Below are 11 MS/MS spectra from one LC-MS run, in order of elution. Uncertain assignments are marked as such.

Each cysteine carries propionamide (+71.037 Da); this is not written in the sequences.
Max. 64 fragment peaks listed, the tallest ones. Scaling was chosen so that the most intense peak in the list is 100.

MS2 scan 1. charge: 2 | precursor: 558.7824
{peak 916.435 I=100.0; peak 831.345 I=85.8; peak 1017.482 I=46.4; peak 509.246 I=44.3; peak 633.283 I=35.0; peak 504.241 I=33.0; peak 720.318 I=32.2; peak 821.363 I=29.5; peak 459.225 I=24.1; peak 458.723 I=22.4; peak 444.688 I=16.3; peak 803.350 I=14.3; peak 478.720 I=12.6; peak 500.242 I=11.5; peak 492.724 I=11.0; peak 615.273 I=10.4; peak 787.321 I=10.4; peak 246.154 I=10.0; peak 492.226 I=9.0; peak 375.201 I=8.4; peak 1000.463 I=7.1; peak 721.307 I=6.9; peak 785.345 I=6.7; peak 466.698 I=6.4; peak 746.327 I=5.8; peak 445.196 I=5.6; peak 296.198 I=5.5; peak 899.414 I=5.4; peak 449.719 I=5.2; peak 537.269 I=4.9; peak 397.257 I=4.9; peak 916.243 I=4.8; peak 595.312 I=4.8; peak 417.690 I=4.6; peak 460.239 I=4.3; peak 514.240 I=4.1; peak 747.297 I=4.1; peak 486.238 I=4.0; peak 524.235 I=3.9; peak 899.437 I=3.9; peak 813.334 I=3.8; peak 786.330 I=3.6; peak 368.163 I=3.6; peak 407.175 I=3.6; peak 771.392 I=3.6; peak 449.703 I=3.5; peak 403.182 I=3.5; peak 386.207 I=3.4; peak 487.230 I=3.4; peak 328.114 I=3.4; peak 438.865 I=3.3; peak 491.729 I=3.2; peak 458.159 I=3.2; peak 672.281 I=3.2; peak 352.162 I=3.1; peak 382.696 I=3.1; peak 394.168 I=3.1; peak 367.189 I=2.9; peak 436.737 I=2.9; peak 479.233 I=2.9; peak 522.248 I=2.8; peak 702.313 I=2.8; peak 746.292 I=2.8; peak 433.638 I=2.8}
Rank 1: VTLT[Dehydrated]SEEEAR, 0.90
Elemental formula: C46H77N13O19
Monoisotopic mass: 1115.5459 Da
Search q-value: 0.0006
Stretches of unproven order: A9-R10
Fragment matches: {"y8": 916.435, "y9": 1017.482, "y9++": 509.246, "y5": 633.283, "y4": 504.241, "y6": 720.318, "y8++ isotope": 459.225, "y8++": 458.723, "y7": 803.350, "y9-H2O++": 500.242, "y5-H2O": 615.273, "y2": 246.154, "y3": 375.201, "y9-NH3": 1000.463, "y7-H2O": 785.345, "b3-H2O": 296.198, "y8-NH3": 899.414, "y8-H2O++": 449.719, "b6-H2O": 595.312, "y4-H2O": 486.238, "y7-NH3": 786.330, "y6-H2O": 702.313}

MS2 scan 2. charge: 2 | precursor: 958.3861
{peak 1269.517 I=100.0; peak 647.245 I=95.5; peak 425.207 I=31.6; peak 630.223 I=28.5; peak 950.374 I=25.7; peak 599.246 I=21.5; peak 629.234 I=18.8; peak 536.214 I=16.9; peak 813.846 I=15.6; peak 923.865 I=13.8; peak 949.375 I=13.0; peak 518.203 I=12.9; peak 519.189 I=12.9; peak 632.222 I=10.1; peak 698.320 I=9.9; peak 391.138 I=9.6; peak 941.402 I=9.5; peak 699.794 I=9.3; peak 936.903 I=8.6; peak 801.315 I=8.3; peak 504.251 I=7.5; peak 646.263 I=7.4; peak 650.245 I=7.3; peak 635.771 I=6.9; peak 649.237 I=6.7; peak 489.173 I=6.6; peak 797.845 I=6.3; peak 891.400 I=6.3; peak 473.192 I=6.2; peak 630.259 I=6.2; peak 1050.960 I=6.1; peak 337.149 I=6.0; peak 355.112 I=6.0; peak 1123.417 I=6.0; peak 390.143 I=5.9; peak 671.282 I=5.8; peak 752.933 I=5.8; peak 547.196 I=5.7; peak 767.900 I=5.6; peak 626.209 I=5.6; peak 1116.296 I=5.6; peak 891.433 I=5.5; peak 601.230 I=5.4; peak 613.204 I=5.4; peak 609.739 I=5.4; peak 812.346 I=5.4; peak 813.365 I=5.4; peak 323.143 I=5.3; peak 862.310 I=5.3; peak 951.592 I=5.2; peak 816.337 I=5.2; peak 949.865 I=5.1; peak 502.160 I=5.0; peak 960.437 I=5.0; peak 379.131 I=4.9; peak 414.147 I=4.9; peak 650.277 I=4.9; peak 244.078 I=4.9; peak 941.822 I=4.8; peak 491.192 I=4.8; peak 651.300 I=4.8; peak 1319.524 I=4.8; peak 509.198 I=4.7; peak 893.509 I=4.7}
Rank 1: CN[Deamidated]TQQPGCENVCYDK, 0.65; else CNTQ[Deamidated]QPGCENVCYDK, 0.20; else CNTQQ[Deamidated]PGCENVCYDK, 0.15
The doubt is over which residue is modified.
Fragment matches (top candidate): {"y10": 1269.517, "b5": 647.245, "y3": 425.207, "b5-NH3": 630.223, "y4": 599.246, "b5-H2O": 629.234, "y13++": 813.846, "prec-H2O++": 949.375, "b4": 519.189, "y5": 698.320, "y7": 941.402, "b7": 801.315, "int PGCENV": 671.282, "y6": 812.346, "prec-NH3++": 949.865, "b4-NH3": 502.160, "a4": 491.192}

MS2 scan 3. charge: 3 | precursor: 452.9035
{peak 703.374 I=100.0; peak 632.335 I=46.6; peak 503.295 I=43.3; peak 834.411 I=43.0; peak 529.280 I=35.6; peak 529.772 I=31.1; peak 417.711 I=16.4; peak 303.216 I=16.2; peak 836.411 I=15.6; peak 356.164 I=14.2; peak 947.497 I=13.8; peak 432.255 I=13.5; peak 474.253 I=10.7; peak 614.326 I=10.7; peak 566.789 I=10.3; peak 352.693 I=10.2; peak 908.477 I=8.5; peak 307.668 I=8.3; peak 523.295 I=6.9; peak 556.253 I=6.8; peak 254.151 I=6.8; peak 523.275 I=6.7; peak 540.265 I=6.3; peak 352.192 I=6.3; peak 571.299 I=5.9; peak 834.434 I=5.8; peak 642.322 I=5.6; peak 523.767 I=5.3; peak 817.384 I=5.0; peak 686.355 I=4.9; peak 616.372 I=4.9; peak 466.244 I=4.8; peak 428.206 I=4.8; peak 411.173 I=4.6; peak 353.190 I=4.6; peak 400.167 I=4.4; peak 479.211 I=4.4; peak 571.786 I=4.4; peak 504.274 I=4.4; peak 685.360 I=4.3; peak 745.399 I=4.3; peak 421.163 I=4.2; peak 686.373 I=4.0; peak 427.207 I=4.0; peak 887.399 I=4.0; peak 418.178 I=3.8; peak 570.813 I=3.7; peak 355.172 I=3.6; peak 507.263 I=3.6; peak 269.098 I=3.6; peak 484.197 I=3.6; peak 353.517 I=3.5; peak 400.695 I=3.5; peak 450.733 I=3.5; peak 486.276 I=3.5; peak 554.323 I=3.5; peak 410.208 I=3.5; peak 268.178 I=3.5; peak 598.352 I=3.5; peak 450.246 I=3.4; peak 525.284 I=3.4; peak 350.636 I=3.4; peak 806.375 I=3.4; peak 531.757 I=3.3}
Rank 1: [Glu->pyro-Glu]-EAVQLMAEAEKR, 0.75
Fragment matches: {"y6": 703.374, "y5": 632.335, "y4": 503.295, "y7": 834.411, "y9-H2O++": 529.280, "y9-NH3++": 529.772, "y7++": 417.711, "y2": 303.216, "b8-H2O": 836.411, "y8": 947.497, "y3": 432.255, "y8++": 474.253, "y5-H2O": 614.326, "y5-H2O++": 307.668, "b5": 523.295, "a3": 254.151, "y6++": 352.192, "y7-NH3": 817.384, "y6-NH3": 686.355, "y6-H2O": 685.360, "y4-NH3": 486.276, "b4": 410.208}

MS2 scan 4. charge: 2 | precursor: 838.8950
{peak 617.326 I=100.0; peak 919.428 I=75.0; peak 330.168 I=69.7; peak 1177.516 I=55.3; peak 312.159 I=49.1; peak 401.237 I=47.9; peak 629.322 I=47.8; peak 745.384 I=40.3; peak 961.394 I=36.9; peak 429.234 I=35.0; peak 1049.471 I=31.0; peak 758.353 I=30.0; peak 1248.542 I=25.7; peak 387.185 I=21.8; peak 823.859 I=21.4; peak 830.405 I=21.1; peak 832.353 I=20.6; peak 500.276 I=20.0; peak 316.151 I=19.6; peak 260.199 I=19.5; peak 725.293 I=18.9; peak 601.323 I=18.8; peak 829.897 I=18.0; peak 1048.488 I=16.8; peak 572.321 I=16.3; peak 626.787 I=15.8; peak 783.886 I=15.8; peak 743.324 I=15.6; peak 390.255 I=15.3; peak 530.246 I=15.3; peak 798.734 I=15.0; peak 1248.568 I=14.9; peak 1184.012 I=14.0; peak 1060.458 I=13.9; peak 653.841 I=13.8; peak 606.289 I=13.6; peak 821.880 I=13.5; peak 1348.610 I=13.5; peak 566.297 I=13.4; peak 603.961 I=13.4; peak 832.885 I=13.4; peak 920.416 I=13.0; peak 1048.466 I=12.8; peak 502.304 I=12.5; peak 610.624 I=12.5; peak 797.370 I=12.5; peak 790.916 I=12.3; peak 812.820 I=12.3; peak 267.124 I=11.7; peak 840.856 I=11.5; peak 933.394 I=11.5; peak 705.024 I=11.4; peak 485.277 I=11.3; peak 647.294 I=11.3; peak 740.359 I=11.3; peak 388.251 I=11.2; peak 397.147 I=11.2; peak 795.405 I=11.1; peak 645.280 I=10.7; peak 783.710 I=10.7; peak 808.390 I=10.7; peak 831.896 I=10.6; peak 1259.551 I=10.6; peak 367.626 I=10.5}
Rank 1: LTDVAEECQN[Deamidated]NQLK, 0.90; else LTDVAEECQNN[Deamidated]QLK, 0.10
The doubt is over which residue is modified.
Elemental formula: C68H113N19O28S
Monoisotopic mass: 1675.7723 Da
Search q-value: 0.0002
Stretches of unproven order: L1-D3, L13-K14
Fragment matches (top candidate): {"y5": 617.326, "y7": 919.428, "b3": 330.168, "y9": 1177.516, "b3-H2O": 312.159, "a4": 401.237, "b6": 629.322, "y6": 745.384, "b4": 429.234, "b7": 758.353, "y10": 1248.542, "int TDVA": 387.185, "prec-H2O++ isotope": 830.405, "b5": 500.276, "int TDV": 316.151, "y2": 260.199, "a6": 601.323, "prec-H2O++": 829.897, "b9": 1060.458, "y8": 1048.466, "y4": 502.304, "y4-NH3": 485.277, "b7-H2O": 740.359, "y3": 388.251}

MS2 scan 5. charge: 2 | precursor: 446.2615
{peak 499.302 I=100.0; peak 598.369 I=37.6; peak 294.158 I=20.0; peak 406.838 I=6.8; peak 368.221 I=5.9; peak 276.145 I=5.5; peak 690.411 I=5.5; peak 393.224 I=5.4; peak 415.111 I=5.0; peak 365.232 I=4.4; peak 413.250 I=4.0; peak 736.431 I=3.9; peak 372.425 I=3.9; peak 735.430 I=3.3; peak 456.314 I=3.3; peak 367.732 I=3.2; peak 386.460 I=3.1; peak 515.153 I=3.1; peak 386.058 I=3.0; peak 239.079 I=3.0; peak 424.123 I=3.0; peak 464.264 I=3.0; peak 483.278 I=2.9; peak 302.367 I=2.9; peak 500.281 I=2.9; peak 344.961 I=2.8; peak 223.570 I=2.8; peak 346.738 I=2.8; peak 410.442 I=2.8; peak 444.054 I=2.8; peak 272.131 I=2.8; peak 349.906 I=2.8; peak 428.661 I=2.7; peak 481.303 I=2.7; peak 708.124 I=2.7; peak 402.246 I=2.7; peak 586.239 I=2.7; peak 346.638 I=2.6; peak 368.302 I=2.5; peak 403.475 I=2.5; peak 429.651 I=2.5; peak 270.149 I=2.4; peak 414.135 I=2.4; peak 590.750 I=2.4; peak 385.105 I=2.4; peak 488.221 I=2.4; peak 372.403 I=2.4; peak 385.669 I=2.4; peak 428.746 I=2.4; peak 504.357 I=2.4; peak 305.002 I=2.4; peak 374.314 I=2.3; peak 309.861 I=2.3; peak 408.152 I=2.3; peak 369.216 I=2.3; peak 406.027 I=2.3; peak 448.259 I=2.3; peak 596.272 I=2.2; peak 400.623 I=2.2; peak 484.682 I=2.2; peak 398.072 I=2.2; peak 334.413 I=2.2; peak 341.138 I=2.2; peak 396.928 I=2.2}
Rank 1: GVHVPLGGR, 0.95
Elemental formula: C39H66N14O10
Monoisotopic mass: 890.5086 Da
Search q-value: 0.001
Stretches of unproven order: G1-V2, L6-R9
Fragment matches: {"y5": 499.302, "y6": 598.369, "b3": 294.158, "y7++": 368.221, "b3-H2O": 276.145, "b4": 393.224, "a4": 365.232, "y7": 735.430, "y4": 402.246}

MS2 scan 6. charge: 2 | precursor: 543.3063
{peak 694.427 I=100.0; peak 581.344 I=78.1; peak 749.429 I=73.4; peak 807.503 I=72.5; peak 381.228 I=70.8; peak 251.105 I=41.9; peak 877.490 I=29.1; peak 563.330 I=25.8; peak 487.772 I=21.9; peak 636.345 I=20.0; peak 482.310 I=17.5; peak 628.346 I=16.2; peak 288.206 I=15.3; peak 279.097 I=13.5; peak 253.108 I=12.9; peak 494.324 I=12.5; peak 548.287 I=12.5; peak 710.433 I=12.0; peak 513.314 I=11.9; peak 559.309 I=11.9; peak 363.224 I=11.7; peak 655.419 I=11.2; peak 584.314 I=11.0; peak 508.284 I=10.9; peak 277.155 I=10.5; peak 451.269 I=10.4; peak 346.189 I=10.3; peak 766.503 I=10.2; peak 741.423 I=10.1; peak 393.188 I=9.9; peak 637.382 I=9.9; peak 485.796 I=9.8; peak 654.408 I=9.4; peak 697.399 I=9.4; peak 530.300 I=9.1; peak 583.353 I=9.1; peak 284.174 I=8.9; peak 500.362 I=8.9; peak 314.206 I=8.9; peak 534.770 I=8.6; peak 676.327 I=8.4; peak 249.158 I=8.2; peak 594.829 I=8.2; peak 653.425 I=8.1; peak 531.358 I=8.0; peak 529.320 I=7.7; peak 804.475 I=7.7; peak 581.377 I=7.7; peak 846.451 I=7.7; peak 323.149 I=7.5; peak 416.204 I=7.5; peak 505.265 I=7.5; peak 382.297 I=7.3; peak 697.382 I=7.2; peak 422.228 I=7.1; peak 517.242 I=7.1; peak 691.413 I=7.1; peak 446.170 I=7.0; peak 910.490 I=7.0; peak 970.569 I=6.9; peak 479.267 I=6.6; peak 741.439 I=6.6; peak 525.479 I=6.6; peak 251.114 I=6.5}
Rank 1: N[Deamidated]YLLSLPHK, 0.99
Elemental formula: C51H80N12O14
Monoisotopic mass: 1084.5917 Da
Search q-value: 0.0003
Stretches of unproven order: S5-L6, H8-K9
Fragment matches: {"y6": 694.427, "y5": 581.344, "y7": 807.503, "y3": 381.228, "a2": 251.105, "y5-H2O": 563.330, "b2": 279.097, "int YL": 277.155, "y8++": 485.796, "y2": 284.174, "int LLS": 314.206, "b4": 505.265, "y8": 970.569}

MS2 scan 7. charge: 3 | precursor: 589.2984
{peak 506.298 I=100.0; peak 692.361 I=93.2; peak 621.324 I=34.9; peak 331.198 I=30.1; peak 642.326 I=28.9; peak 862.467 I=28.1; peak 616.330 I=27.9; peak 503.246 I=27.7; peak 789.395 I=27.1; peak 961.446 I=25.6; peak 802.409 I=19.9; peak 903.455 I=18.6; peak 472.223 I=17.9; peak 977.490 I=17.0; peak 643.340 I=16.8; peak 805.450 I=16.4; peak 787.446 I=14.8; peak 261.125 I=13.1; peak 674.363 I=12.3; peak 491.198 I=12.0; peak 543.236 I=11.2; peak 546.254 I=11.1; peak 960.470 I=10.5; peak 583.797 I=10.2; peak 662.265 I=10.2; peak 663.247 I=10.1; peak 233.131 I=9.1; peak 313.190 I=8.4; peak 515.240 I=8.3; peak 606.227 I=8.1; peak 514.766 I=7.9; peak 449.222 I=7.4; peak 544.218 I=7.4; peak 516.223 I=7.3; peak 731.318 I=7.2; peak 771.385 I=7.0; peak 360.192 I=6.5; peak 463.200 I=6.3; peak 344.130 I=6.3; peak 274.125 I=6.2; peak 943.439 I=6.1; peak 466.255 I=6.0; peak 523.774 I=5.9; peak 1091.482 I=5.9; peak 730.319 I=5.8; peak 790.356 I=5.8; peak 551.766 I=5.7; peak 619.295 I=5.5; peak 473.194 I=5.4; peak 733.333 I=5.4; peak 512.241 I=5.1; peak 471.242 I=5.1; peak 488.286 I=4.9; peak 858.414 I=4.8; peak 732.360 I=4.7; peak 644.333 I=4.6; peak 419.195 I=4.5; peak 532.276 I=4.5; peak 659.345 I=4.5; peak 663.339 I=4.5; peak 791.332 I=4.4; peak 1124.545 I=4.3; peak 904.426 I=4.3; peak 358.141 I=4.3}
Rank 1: GLKPMDFN[Deamidated]GLADPYVK, 0.90
Elemental formula: C81H124N18O24S
Monoisotopic mass: 1764.8757 Da
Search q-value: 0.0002
Stretches of unproven order: G1-D6, P13-K16
Fragment matches: {"y4": 506.298, "y6": 692.361, "y5": 621.324, "b6": 642.326, "y8": 862.467, "b7": 789.395, "b9": 961.446, "b9-H2O++": 472.223, "y9": 977.490, "y7": 805.450, "y7-H2O": 787.446, "int PY": 261.125, "int PMDF": 491.198, "y9-NH3": 960.470, "int PMDFN[Deamidated]G": 663.247, "int PMDFN[Deamidated]": 606.227, "b7-H2O": 771.385, "int PYV": 360.192, "int PMD": 344.130, "b9-H2O": 943.439, "y4-H2O": 488.286, "y10": 1124.545, "b8": 904.426}

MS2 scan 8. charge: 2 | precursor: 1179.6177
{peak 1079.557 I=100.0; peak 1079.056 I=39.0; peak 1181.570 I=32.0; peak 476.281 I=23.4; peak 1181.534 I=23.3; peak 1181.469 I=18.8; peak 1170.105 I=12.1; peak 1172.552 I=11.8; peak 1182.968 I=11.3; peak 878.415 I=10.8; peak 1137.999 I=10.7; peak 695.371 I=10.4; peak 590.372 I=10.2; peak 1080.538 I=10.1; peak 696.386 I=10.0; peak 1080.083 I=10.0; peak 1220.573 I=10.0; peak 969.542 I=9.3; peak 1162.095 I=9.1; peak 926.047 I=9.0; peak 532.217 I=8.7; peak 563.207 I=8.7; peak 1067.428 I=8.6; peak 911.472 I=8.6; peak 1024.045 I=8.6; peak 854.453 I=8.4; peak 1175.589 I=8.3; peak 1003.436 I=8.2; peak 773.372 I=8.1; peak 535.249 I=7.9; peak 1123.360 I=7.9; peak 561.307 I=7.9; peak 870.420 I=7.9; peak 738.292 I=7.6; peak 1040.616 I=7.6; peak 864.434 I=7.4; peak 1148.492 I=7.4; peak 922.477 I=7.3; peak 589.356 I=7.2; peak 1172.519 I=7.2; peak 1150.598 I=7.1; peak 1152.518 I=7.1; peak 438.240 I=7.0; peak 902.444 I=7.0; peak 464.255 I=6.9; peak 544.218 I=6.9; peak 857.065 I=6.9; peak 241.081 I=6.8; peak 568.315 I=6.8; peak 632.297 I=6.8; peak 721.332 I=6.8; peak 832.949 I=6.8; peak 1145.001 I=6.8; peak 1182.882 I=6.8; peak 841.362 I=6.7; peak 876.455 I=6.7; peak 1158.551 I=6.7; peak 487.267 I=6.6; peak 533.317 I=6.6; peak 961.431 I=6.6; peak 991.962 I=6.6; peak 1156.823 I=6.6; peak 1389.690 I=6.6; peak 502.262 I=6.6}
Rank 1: SLPPAATGPGADGQPAPPWITVTR as its M+1 isotope, 0.75
Fragment matches: {"y22++ isotope": 1079.557, "y22++": 1079.056, "y4": 476.281, "prec-H2O++": 1170.105, "b8": 695.371, "b14": 1220.573, "y8": 969.542, "y5": 589.356, "y18-NH3++": 902.444}

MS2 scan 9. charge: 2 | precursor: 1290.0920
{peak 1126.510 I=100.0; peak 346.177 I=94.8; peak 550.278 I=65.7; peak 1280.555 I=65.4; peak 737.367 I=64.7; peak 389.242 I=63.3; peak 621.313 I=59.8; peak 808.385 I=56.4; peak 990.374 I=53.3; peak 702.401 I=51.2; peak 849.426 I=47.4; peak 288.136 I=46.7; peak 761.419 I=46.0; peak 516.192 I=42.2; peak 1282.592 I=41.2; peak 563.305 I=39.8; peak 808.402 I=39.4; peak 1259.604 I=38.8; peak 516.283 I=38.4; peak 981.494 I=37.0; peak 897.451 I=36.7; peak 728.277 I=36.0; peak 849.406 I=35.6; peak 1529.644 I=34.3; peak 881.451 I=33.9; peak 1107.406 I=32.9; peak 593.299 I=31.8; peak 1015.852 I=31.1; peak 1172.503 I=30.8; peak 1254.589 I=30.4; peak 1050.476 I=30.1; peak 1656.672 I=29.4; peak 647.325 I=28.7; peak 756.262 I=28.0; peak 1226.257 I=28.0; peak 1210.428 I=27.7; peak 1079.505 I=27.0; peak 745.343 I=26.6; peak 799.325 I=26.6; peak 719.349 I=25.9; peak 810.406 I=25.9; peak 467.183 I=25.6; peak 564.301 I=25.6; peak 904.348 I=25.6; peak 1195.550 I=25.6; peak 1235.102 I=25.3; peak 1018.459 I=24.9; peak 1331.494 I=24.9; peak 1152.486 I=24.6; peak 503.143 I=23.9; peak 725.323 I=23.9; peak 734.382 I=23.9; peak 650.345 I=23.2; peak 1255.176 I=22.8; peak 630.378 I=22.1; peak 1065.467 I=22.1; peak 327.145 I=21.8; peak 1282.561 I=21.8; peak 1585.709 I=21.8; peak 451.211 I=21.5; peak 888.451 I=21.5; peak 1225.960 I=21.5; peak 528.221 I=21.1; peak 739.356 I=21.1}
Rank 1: YYAEMCASPDQSDTALLEEELK as its M+2 isotope, 0.45
Fragment matches: {"prec-NH3++": 1280.555, "y3": 389.242, "b8": 990.374, "y5": 647.325}

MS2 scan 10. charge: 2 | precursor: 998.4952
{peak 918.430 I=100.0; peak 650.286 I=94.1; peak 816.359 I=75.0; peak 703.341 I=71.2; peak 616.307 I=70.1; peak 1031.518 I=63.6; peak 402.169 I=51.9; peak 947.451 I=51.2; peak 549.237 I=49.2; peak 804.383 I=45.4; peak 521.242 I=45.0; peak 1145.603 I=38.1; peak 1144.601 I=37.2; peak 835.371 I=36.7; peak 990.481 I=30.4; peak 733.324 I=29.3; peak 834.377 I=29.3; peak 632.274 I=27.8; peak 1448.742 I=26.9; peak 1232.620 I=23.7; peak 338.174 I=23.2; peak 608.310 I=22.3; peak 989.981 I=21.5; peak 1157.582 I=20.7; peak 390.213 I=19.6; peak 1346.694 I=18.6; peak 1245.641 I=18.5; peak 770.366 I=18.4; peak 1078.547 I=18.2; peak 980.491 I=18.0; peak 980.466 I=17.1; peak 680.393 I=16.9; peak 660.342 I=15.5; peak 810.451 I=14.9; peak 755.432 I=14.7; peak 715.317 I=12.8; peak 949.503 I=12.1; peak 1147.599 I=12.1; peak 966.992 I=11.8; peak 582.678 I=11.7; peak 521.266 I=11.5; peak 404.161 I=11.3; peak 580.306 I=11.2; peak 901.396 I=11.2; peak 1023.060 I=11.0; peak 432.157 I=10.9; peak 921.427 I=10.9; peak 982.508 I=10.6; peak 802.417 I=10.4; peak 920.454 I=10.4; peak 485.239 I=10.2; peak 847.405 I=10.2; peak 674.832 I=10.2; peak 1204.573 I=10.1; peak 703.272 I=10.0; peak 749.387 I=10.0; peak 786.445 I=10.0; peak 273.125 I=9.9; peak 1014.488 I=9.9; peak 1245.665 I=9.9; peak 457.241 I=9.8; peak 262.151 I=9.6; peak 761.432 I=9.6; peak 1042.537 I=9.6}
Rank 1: [Formyl]-IMEFTTTLLNTSPEGWK, 0.90
Elemental formula: C90H138N20O29S
Monoisotopic mass: 1994.9659 Da
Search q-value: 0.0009
Stretches of unproven order: I1-M2, P13-E14, G15-K17
Fragment matches: {"y8": 918.430, "b5": 650.286, "y6": 703.341, "y5": 616.307, "y9": 1031.518, "b3": 402.169, "b8-H2O": 947.451, "b4": 549.237, "y7": 804.383, "a4": 521.242, "y10 isotope": 1145.603, "y10": 1144.601, "prec-NH3++ isotope": 990.481, "b6-H2O": 733.324, "b7-H2O": 834.377, "b5-H2O": 632.274, "prec-NH3++": 989.981, "y3": 390.213, "y12": 1346.694, "y11": 1245.641, "b9": 1078.547, "y8-NH3": 901.396, "b2": 273.125, "y9-NH3": 1014.488}

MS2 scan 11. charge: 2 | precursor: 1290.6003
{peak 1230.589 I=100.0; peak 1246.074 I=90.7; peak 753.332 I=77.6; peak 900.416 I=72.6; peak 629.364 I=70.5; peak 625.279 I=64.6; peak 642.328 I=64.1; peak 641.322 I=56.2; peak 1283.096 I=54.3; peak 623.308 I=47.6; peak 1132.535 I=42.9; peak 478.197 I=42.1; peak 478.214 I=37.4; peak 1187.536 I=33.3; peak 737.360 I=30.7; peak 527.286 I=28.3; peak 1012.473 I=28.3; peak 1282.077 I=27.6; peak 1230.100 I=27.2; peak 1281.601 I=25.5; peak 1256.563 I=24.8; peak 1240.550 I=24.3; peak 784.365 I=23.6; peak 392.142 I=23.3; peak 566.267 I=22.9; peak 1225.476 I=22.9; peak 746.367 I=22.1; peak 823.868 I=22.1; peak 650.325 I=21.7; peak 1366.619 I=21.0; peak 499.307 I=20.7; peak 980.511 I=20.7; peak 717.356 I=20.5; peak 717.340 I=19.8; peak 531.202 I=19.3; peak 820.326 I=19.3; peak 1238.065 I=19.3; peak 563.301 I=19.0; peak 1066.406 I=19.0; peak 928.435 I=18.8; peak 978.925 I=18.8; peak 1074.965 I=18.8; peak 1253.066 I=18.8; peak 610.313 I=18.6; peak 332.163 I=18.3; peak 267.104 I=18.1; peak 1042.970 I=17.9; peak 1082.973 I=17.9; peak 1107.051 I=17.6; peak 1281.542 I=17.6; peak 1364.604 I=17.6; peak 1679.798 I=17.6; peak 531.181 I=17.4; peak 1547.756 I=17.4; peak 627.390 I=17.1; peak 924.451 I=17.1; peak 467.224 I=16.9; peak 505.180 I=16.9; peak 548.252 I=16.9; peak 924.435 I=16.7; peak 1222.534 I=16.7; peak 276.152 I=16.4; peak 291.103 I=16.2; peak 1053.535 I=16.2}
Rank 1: TLQPSNPADSN[Deamidated]NPETLFQFSDSVA, 0.35; else TLQPSNPADSNN[Deamidated]PETLFQFSDSVA, 0.35; else TLQPSNPADSNNPETLFQFSDSVA as its M+1 isotope, 0.20
Fragment matches (top candidate): {"y7": 753.332, "y8": 900.416, "y6": 625.279, "b6": 641.322, "b6-H2O": 623.308, "y5": 478.214, "b5": 527.286, "prec-NH3++": 1282.077, "prec-H2O++": 1281.601, "b12": 1240.550, "int PSNPA": 467.224, "b9": 924.435, "b12-H2O": 1222.534, "y3": 276.152}

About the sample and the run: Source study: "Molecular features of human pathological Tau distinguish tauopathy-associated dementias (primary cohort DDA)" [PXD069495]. Source organism: Homo sapiens. Experimental condition: material: cerebral cortex; clinical group: chronic traumatic encephalopathy; extract: sarkosyl-insoluble fraction. Enzyme used for proteolysis: trypsin. Acquisition was done on timsTOF Pro.